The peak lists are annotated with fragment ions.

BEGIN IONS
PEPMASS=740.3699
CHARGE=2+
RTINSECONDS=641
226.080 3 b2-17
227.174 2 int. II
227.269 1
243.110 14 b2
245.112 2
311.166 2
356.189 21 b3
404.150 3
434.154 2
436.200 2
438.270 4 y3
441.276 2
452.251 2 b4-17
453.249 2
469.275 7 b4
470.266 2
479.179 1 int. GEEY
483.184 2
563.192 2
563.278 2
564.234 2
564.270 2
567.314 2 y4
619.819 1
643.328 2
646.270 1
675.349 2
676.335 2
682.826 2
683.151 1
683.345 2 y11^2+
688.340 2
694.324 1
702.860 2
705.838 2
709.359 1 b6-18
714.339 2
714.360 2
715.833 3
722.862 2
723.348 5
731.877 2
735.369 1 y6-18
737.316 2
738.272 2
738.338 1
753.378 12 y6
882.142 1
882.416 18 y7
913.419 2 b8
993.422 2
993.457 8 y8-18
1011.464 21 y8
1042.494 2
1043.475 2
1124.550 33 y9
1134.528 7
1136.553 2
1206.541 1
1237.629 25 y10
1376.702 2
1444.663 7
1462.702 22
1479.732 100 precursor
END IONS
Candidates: {"NQIIEEGEEYKK": "99%"}
Elemental formula: C64H102N16O24
Theoretical neutral mass: 1478.7253 Da
Precursor error: -0.0 ppm
Matched intensity: 71%
Bonds covered: 8 of 11
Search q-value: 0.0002
Order not fixed by the main ion series: G7-E8, Y10-K12

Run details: Organism of origin: Nicotiana benthamiana. The sample: material: leaf; treatment: TurboID-EYFP-p14 (bait); extract: streptavidin enrichment of biotinylated proteins; dose: 200 µM biotin; time: 40 h post-infiltration plus 6 h biotin; method: timsTOF Pro 2, DDA. Proteins were subjected to digestion with trypsin.